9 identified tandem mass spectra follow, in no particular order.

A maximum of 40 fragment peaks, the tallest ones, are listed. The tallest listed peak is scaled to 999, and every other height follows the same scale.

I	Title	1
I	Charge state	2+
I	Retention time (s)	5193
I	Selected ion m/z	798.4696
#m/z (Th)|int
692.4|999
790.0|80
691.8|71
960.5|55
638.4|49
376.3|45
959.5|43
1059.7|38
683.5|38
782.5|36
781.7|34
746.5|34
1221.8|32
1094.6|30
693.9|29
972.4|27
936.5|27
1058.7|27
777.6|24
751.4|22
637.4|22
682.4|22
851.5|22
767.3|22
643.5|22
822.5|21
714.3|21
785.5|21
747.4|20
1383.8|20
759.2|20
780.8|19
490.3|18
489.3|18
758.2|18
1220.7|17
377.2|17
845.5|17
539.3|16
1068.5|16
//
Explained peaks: 376.3 = y1, 489.3 = y2, 637.4 = b6, 643.5 = y9^2, 746.5 = y4, 747.4 = y4 M+1, 751.4 = b7, 822.5 = a8, 845.5 = y5, 959.5 = y6, 960.5 = b9-H2O, 1058.7 = y7, 1220.7 = b11
Match: NVPQVVNVQELK[+229.1629]
Confidence: confident
Explained intensity: 17% | Protein's organism: Homo sapiens | Order taken from the database: N1-P3, Q4-V5, Q9-E10

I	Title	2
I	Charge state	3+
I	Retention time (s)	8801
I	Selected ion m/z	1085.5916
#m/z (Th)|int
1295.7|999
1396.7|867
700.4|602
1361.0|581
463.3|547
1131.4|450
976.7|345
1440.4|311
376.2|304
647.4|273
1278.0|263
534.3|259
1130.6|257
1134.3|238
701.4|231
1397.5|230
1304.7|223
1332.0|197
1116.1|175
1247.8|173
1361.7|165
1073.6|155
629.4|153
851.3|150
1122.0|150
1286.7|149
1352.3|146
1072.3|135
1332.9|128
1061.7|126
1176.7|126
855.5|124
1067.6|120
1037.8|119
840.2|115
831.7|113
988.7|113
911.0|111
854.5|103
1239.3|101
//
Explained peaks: 376.2 = y1, 463.3 = y2, 534.3 = y3, 629.4 = b4, 647.4 = y4, 700.4 = b5, 701.4 = b5 M+1, 854.5 = b7, 976.7 = y7, 1130.6 = b22-H2O^2, 1176.7 = y9, 1247.8 = b24^2, 1278.0 = y24^2 or y10, 1332.0 = b12, 1332.9 = b12 M+1, 1361.0 = b26^2, 1396.7 = b27^2
Match: [+229.1629]-ATVQAPGPPGLLDGTADDATTVDTLLASK[+229.1629] with an M+1 precursor
Confidence: probable
Explained intensity: 53% | Protein's organism: Homo sapiens | Order taken from the database: A1-Q4, P6-G7, P8-L12, D13-T20, T21-V22, D23-T24

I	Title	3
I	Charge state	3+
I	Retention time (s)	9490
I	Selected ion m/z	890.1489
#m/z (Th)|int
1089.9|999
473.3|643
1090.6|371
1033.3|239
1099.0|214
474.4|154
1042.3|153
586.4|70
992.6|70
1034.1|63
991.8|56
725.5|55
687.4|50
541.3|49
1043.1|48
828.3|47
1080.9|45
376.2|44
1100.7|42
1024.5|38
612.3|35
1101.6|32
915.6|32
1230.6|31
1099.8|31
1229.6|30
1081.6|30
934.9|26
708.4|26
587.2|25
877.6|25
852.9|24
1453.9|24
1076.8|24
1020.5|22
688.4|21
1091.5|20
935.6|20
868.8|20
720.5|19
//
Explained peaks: 376.2 = y1, 473.3 = y2, 474.4 = y2 M+1, 541.3 = b5, 586.4 = y3, 587.2 = y3 M+1, 612.3 = b6, 687.4 = y4, 688.4 = y4 M+1, 708.4 = b7-NH3, 725.5 = b7, 877.6 = b16^2, 915.6 = y6, 934.9 = b17^2, 1033.3 = b19-H2O^2, 1042.3 = b19^2, 1089.9 = b20-H2O^2, 1099.0 = b20^2, 1100.7 = b10, 1101.6 = b10 M+1, 1229.6 = b11
Match: NLEALALDLM[+15.9949]EPEQAVDLTLPK[+229.1629]
Confidence: probable
Explained intensity: 75% | Protein's organism: Homo sapiens | Order taken from the database: N1-L5, D8-M10, P12-V16

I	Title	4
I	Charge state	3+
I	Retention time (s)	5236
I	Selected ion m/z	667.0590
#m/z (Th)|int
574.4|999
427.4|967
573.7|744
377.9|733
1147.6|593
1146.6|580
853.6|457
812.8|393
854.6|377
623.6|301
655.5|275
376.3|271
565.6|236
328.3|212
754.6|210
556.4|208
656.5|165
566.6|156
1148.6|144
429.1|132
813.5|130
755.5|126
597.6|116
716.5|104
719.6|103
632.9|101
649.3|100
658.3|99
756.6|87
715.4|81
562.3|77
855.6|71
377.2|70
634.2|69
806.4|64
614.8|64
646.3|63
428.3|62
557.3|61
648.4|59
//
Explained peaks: 328.3 = b4^2, 376.3 = y1, 377.2 = y1 M+1, 377.9 = b5^2, 427.4 = b6^2, 556.4 = b3, 557.3 = b3 M+1, 562.3 = y2, 573.7 = y7^2, 597.6 = b9^2, 623.6 = y8^2, 655.5 = b4, 719.6 = b11^2, 754.6 = b5, 755.5 = b5 M+1, 806.4 = y4, 812.8 = b12^2, 853.6 = b6, 1146.6 = y7
Match: K[+229.1629]VVVVVPNEEDWK[+229.1629]
Confidence: probable
Explained intensity: 61% | Protein's organism: Homo sapiens | Order taken from the database: K1-V3, P7-E9, E10-D11

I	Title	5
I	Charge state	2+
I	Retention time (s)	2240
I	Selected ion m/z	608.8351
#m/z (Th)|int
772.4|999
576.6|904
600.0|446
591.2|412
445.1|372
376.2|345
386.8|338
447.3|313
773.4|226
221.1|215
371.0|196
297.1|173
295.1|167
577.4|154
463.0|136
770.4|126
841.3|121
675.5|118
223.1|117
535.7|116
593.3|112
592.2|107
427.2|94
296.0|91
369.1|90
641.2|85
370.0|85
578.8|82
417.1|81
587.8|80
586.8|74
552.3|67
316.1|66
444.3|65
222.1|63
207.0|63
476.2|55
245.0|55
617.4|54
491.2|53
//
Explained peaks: 316.1 = b3, 376.2 = y1, 386.8 = y5^2, 417.1 = a4, 427.2 = b4-H2O, 445.1 = b4, 447.3 = y2, 552.3 = y8^2, 600.0 = parent-H2O^2, 641.2 = b6, 675.5 = y4, 770.4 = b7, 772.4 = y5, 773.4 = y5 M+1, 841.3 = b8
Match: LSDEPVEAK[+229.1629]
Confidence: confident
Explained intensity: 51% | Protein's organism: Homo sapiens | Order taken from the database: S2-D3

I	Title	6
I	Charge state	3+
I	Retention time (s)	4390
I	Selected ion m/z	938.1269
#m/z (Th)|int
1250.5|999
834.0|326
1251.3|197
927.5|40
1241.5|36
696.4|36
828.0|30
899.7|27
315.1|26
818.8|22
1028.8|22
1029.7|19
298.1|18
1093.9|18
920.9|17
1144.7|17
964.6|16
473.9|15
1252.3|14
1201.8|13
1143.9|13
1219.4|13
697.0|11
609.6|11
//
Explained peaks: 315.1 = b2, 696.4 = y9^2, 899.7 = y12^2
Match: WQPDTEEEYEDSSGNVVNK[+229.1629]K[+229.1629]
Confidence: probable
Explained intensity: 5% | Protein's organism: Homo sapiens | Order taken from the database: W1-Q2, P3-E8, Y9-D11, S12-K20

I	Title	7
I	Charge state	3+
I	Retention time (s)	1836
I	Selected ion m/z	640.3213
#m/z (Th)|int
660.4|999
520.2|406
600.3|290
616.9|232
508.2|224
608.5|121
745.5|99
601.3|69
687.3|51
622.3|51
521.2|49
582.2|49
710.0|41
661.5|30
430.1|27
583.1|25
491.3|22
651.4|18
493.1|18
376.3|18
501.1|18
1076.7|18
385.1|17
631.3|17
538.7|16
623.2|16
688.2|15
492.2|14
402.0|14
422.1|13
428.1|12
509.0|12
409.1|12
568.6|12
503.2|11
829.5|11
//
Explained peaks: 430.1 = b4, 582.2 = b6-H2O, 600.3 = b6, 601.3 = b6 M+1, 616.9 = y8^2, 660.4 = y9^2, 687.3 = b7, 688.2 = b7 M+1, 710.0 = y10^2, 745.5 = y11^2
Match: SQDVAVSPQQQQC[+57.0215]SK[+229.1629]
Confidence: confident
Explained intensity: 61% | Protein's organism: Homo sapiens | Order taken from the database: S1-V4, P8-K15

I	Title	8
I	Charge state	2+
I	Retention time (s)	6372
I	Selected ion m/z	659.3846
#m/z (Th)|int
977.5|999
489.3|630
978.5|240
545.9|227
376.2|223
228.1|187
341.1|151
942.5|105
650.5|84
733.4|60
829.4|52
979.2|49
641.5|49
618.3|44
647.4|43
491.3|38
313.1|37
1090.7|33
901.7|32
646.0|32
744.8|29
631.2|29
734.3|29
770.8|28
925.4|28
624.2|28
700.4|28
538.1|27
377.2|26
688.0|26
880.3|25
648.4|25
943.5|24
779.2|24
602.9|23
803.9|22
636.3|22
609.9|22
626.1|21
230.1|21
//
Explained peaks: 228.1 = b2, 313.1 = a3, 341.1 = b3, 376.2 = y1, 377.2 = y1 M+1, 489.3 = y2, 545.9 = y7^2, 602.9 = y8^2, 618.3 = y3, 650.5 = parent-H2O^2, 700.4 = b6, 733.4 = y4, 734.3 = y4 M+1, 829.4 = b7, 925.4 = b8-NH3, 942.5 = b8, 943.5 = b8 M+1, 977.5 = y6, 978.5 = y6 M+1, 1090.7 = y7
Match: INIPFDELK[+229.1629]
Confidence: confident
Explained intensity: 84% | Protein's organism: Homo sapiens | Order taken from the database: P4-F5

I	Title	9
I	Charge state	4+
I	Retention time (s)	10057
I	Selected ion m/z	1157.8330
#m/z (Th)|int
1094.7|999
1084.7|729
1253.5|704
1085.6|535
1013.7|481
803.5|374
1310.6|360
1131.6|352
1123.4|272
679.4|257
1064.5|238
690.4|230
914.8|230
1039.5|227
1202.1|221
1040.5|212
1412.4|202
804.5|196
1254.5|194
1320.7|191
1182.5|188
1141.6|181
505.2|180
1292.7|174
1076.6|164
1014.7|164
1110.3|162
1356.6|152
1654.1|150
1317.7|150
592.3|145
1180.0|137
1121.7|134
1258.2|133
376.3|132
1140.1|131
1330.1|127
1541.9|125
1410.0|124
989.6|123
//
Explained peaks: 376.3 = y1, 505.2 = y2, 592.3 = y3, 679.4 = y4, 690.4 = b4, 803.5 = b5, 804.5 = b5 M+1, 1013.7 = b7, 1014.7 = b7 M+1, 1084.7 = b8, 1085.6 = b8 M+1, 1094.7 = y19^2, 1123.4 = y20^2, 1182.5 = y9, 1253.5 = y22^2, 1292.7 = b10-H2O, 1310.6 = y23^2, 1317.7 = b22^2
Match: [+229.1629]-ALLYLPIAPEVEDPEENPYGPPPDAVQTSLMDEGASSEK[+229.1629] with an M+1 precursor
Confidence: probable
Explained intensity: 62% | Protein's organism: Homo sapiens | Order taken from the database: A1-Y4, P6-I7, P9-E16, P18-Y19, P23-L30, M31-A35

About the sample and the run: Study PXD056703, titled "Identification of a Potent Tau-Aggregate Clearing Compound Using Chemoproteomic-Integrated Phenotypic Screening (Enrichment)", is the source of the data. Species of origin: Homo sapiens. Protease for the digest: trypsin. Which instrument and fragmentation? Orbitrap Fusion Lumos and CID. Low-resolution MS/MS; allow 0.5 m/z on fragment masses.